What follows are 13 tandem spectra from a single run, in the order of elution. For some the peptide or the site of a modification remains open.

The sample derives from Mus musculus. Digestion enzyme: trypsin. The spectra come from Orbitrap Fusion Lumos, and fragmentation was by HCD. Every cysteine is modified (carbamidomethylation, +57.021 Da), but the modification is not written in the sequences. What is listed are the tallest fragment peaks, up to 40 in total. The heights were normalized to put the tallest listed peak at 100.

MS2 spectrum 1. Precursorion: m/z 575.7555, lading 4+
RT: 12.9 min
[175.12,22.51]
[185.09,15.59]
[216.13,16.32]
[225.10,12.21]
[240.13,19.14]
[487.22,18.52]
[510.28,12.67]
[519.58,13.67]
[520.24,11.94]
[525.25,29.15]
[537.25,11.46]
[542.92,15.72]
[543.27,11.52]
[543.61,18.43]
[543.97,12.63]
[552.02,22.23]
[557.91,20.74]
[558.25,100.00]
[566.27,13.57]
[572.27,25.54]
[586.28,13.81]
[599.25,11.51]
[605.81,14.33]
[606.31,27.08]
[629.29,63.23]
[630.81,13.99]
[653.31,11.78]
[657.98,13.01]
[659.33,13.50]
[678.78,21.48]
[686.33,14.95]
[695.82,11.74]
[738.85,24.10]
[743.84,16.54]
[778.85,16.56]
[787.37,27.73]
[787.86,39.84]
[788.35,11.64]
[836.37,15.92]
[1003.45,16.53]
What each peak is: 558.25: b6 | 629.29: b7 | 787.86: y16-H3PO4^2 iso1 | 787.37: y16-H3PO4^2 | 606.31: y6 | 738.85: y15-H3PO4^2 | 557.91: y16^3 | 240.13: internal-AAP | 487.22: b5 | 1003.45: y11-H3PO4 | 836.37: y16^2 | 185.09: internal-PS | 630.81: y13-H3PO4^2 | 599.25: b18^3
First choice: KGEGDAAPSEEKAGS[Phospho]AETESAAK
ID confidence: 60%
Other candidates: KGEGDAAPSEEKAGSAETES[Phospho]AAK, 15%; KGEGDAAPSEEKAGSAET[Phospho]ESAAK, 5%; KGEGDAAPS[Phospho]EEKAGSAETESAAK, 5%

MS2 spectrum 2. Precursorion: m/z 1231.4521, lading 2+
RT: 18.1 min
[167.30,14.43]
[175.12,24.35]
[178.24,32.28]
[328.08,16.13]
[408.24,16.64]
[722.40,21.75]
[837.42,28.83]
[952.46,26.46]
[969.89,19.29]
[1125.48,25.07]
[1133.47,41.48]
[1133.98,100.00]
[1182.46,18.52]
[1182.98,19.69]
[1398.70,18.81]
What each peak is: 837.42: y6 | 952.46: y7 | 175.12: y1 | 722.40: y5 | 1182.46: parent-H3PO4^2
First choice: KSLDS[Phospho]DES[Phospho]EDEDDDYQQKR
ID confidence: 20%
Other candidates: KS[Phospho]LDS[Phospho]DESEDEDDDYQQKR, 20%; KS[Phospho]LDSDES[Phospho]EDEDDDYQQKR, 20%

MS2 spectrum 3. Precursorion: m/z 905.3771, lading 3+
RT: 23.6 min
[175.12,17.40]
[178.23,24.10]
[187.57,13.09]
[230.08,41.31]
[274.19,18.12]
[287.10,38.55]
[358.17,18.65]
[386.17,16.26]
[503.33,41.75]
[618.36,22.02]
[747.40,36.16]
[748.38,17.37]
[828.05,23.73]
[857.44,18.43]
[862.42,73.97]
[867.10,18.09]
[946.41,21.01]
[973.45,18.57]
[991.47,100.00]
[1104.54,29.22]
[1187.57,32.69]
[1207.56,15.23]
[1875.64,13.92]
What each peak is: 991.47: y8 | 862.42: y7 | 503.33: y4 | 230.08: b2 | 287.10: b3 | 747.40: y6 | 1187.57: y10-H2O | 1104.54: y9 | 618.36: y5 | 946.41: b9 | 973.45: y8-H2O | 274.19: y2 | 175.12: y1 | 386.17: b4
First choice: NDGVKESSES[Phospho]T[Phospho]NTTIEDEDTKVR
ID confidence: 20%
Other candidates: NDGVKESSES[Phospho]TNT[Phospho]TIEDEDTKVR, 15%; NDGVKESSEST[Phospho]NT[Phospho]TIEDEDTKVR, 10%; NDGVKESSES[Phospho]TNTT[Phospho]IEDEDTKVR, 10%

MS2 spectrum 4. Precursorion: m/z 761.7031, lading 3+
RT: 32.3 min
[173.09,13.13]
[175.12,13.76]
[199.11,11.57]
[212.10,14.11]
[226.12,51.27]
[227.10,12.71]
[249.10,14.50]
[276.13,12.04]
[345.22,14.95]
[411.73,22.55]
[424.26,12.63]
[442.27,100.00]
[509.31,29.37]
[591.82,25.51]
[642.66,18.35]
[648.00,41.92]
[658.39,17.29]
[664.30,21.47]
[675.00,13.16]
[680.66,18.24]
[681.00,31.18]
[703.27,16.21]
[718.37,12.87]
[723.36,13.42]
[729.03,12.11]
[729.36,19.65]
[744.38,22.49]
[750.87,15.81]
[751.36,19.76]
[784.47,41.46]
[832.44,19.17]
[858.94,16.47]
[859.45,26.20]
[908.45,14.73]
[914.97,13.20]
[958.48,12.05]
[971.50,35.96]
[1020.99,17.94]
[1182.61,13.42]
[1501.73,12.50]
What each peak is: 442.27: y4 | 226.12: b3-H2O | 971.50: y17-H3PO4^2 | 681.00: y17^3 iso1 | 859.45: y15-H3PO4^2 iso1 | 591.82: y10^2 | 680.66: y17^3 | 858.94: y15-H3PO4^2 | 345.22: y3 | 173.09: b2 | 424.26: y4-H2O
First choice: ATAPQTQHVS[Phospho]PMRQVEPPTK
ID confidence: 90%

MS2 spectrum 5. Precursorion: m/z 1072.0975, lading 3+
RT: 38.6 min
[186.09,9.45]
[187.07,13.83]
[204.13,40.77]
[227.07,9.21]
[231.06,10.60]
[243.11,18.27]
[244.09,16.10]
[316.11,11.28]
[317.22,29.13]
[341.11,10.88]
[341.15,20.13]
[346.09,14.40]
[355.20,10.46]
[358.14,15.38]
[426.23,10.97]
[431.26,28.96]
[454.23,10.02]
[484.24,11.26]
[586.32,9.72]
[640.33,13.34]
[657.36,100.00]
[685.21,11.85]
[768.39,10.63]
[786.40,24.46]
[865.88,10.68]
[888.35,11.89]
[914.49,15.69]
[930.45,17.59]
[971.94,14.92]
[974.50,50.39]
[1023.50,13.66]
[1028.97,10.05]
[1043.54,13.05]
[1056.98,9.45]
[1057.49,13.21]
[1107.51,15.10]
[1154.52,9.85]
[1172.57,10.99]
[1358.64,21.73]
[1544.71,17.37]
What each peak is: 657.36: y6 | 204.13: y2 | 317.22: y3 | 431.26: y4 | 786.40: y7 | 1358.64: y12 | 341.15: internal-PEN | 243.11: b3 | 1544.71: y14 | 244.09: internal-QD | 914.49: y8 | 358.14: b4 | 1107.51: y21-H3PO4^2 | 971.94: y18-H3PO4^2 | 346.09: internal-DDD | 187.07: internal-DA | 640.33: y6-NH3 | 1043.54: y9 | 685.21: b7-H2O | 316.11: internal-DAE | 484.24: internal-EKEP | 1172.57: y10 | 341.11: b4-NH3 | 865.88: y16^2 | 768.39: y7-H2O | 231.06: internal-DD | 355.20: internal-KEP | 454.23: internal-PENL | 186.09: internal-GQ | 1056.98: y20-H3PO4^2
First choice: GGQDDDDAETGLT[Phospho]EGEGEGEEEKEPENLGK
ID confidence: 90%
Other candidates: GGQDDDDAET[Phospho]GLTEGEGEGEEEKEPENLGK, 5%

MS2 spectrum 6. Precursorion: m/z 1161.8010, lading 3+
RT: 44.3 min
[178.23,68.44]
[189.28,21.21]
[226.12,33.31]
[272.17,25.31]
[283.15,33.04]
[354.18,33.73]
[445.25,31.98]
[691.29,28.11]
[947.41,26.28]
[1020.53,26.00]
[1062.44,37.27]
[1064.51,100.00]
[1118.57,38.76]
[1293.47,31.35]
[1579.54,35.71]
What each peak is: 1062.44: y10 | 1579.54: y15 | 354.18: internal-PQQ | 283.15: b3-H3PO4 | 445.25: y5 | 691.29: b7 | 947.41: y9
First choice: RGS[Phospho]PGGVEM[Oxidation]NVELPQQEGDDDDDEDEEAAAGR
ID confidence: 60%

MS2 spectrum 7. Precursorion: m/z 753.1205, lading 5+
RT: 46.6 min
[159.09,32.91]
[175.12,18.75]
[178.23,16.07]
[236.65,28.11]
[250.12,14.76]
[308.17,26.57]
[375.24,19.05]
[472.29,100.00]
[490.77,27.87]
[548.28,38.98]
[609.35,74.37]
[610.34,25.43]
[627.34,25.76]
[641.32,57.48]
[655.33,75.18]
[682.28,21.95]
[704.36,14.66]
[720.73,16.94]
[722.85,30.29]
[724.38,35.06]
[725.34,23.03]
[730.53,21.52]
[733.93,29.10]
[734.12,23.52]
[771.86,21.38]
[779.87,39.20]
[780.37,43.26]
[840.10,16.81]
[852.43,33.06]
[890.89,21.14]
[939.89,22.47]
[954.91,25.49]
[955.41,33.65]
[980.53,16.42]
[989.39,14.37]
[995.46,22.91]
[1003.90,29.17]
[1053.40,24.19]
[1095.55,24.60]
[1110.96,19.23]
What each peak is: 472.29: y4 | 609.35: y5 | 641.32: y10^2 | 780.37: y12^2 iso1 | 779.87: y12^2 | 548.28: y9^2 | 724.38: y6 | 852.43: y7 | 159.09: immonium W | 722.85: y11^2 | 1003.90: b18-H3PO4^2 | 236.65: y4^2 | 490.77: y8^2 | 308.17: b3 | 1095.55: y9 | 375.24: y3 | 175.12: y1 | 980.53: y8
First choice: IGHHS[Phospho]TS[Phospho]DDSSAYRSVDEVNYWDKQDHPISR
ID confidence: 5%
Other candidates: IGHHSTS[Phospho]DDSSAYRS[Phospho]VDEVNYWDKQDHPISR, 5%; IGHHSTS[Phospho]DDS[Phospho]SAYRSVDEVNYWDKQDHPISR, 5%; IGHHS[Phospho]TSDDSSAYRS[Phospho]VDEVNYWDKQDHPISR, 5%

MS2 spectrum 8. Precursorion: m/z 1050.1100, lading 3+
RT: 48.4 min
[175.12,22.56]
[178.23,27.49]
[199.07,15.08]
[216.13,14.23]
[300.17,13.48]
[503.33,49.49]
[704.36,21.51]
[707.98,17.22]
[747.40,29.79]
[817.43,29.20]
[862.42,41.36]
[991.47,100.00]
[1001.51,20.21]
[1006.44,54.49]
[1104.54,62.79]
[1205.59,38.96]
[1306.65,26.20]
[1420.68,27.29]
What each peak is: 991.47: y8 | 1104.54: y9 | 503.33: y4 | 862.42: y7 | 1205.59: y10 | 747.40: y6 | 817.43: b8 | 1420.68: y12 | 1306.65: y11 | 175.12: y1 | 704.36: b7 | 216.13: b2
First choice: KSSSSVQLMES[Phospho]S[Phospho]ESTNTTIEDEDTKVR
ID confidence: 30%
Other candidates: KSSSSVQLMES[Phospho]SES[Phospho]TNTTIEDEDTKVR, 15%; KSSSSVQLMESS[Phospho]ES[Phospho]TNTTIEDEDTKVR, 15%; KSSSSVQLMESS[Phospho]EST[Phospho]NTTIEDEDTKVR, 5%

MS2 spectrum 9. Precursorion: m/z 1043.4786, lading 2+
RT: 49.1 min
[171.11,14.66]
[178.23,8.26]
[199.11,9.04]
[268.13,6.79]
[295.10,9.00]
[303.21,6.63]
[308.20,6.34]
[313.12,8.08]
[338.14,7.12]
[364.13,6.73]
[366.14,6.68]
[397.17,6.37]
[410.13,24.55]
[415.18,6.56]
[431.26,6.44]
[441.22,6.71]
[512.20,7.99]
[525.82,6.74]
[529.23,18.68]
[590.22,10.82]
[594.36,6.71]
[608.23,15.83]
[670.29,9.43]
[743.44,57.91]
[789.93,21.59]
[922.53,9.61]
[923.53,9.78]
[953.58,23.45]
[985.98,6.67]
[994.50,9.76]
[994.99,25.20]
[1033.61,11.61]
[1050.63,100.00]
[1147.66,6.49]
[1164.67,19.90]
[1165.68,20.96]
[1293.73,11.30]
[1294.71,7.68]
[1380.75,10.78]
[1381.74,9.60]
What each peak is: 1050.63: y9 | 743.44: y6 | 410.13: b4-H3PO4 | 953.58: y8 | 789.93: y14^2 | 1165.68: y10 iso1 | 1164.67: y10 | 529.23: internal-PTSEN | 608.23: b6-H3PO4 | 171.11: internal-PT-CO | 1033.61: y9-NH3 | 1293.73: y11 | 1380.75: y12 | 994.50: parent-H3PO4^2 | 199.11: internal-PT | 295.10: b3-H3PO4 | 525.82: y9^2 | 415.18: internal-PTSE | 1147.66: y10-NH3 | 308.20: internal-PPL
First choice: [Gln->pyro-Glu]-QNS[Phospho]DPTSENPPLPTRIEK
ID confidence: 90%

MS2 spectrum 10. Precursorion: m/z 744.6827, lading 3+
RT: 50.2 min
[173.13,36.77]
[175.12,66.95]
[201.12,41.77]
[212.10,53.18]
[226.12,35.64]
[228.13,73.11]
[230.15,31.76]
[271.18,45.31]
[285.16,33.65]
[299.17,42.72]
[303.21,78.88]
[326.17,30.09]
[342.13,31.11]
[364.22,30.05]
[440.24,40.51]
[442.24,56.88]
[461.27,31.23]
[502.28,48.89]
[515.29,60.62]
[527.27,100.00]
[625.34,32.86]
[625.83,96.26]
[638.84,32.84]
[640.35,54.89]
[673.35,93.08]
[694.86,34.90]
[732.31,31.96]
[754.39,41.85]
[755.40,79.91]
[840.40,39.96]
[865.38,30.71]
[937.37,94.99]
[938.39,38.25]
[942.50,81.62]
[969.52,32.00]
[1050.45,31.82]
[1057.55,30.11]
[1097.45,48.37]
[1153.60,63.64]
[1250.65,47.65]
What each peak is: 527.27: y5 | 228.13: b3 | 175.12: y1 | 640.35: y6 | 271.18: a4 | 299.17: b4 | 754.39: y7 | 440.24: y4 | 285.16: internal-GGAV | 625.34: y12^2
First choice: LGGAVEDSSS[Phospho]PPSTLNLSGAHR
ID confidence: 60%
Other candidates: LGGAVEDSS[Phospho]SPPSTLNLSGAHR, 15%; LGGAVEDS[Phospho]SSPPSTLNLSGAHR, 10%

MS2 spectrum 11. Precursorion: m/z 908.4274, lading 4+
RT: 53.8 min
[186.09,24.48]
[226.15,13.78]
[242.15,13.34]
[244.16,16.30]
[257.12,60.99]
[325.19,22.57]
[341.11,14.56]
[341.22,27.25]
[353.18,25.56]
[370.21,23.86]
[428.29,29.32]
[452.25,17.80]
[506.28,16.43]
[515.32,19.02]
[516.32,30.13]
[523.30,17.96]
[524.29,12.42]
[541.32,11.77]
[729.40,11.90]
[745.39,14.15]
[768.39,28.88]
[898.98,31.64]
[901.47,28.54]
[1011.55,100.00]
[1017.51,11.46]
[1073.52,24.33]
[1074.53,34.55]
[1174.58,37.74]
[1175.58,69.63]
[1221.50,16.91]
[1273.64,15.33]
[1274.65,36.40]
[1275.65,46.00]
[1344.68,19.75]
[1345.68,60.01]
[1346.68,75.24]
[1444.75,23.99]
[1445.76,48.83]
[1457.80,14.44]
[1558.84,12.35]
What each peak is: 341.22: b4 | 370.21: b7^2 | 523.30: y5-H2O | 244.16: y2 | 226.15: y2-H2O
First choice: GAVIRQNS[Phospho]DPTSEGPGPSPNPPSWVRPDNEAPPK
ID confidence: 25%
Other candidates: GAVIRQNSDPTSEGPGPS[Phospho]PNPPSWVRPDNEAPPK, 20%; GAVIRQNSDPTSEGPGPSPNPPS[Phospho]WVRPDNEAPPK, 5%; GAVIRQNSDPTS[Phospho]EGPGPSPNPPSWVRPDNEAPPK, 5%

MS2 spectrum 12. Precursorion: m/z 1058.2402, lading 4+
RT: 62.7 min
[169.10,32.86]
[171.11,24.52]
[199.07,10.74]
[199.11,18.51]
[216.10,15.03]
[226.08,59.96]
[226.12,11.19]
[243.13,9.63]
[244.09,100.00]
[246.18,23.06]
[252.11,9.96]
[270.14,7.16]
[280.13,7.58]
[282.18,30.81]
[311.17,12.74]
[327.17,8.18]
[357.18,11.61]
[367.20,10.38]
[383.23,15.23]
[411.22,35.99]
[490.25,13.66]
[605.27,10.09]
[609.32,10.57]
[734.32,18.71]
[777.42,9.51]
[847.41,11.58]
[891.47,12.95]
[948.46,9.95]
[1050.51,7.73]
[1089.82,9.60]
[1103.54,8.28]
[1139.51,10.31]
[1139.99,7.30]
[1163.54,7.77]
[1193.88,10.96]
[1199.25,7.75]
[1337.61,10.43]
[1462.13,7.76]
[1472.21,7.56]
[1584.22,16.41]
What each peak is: 244.09: b2 | 226.08: b2-H2O | 411.22: internal-PALE | 169.10: internal-PA | 282.18: internal-PAL | 246.18: y2 | 734.32: y6 | 1584.22: y29-H2O^2 | 216.10: a2 | 490.25: y4 | 357.18: b3 | 847.41: y7 | 226.12: internal-PQ | 1337.61: y12 | 605.27: y5 | 252.11: internal-HN | 948.46: y8 | 243.13: internal-LE | 327.17: internal-PQT | 1163.54: y10
First choice: ENIPT[Phospho]PALEPQTTVIHNPDGNKESTESSNTTIEDEDVK
ID confidence: 30%
Other candidates: ENIPTPALEPQTTVIHNPDGNKES[Phospho]TESSNTTIEDEDVK, 20%; ENIPTPALEPQTT[Phospho]VIHNPDGNKESTESSNTTIEDEDVK, 10%; ENIPTPALEPQT[Phospho]TVIHNPDGNKESTESSNTTIEDEDVK, 10%

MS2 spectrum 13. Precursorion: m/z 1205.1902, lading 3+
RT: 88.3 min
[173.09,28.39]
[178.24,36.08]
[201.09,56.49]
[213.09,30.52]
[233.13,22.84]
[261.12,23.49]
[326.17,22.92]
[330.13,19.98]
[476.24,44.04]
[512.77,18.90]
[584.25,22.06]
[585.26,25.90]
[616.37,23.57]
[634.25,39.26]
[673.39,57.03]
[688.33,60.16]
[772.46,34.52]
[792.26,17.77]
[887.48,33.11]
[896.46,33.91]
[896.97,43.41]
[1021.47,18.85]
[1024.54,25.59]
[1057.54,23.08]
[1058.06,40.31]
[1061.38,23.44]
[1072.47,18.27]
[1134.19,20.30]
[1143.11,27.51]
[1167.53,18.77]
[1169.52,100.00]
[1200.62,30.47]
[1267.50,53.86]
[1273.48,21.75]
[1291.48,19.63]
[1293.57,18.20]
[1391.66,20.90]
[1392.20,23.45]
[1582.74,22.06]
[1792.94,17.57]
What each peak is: 673.39: y7 | 201.09: b2 | 772.46: y8 | 887.48: y9 | 173.09: a2 | 1024.54: y10 | 616.37: y6 | 330.13: b3 | 512.77: y10^2
First choice: AEETGMS[Phospho]SEDDGLPRS[Phospho]PPEMSLLHDVGPGTTIK
ID confidence: 30%
Other candidates: AEETGMSS[Phospho]EDDGLPRS[Phospho]PPEMSLLHDVGPGTTIK, 25%; AEET[Phospho]GMSSEDDGLPRS[Phospho]PPEMSLLHDVGPGTTIK, 15%; AEETGMS[Phospho]SEDDGLPRSPPEMS[Phospho]LLHDVGPGTTIK, 5%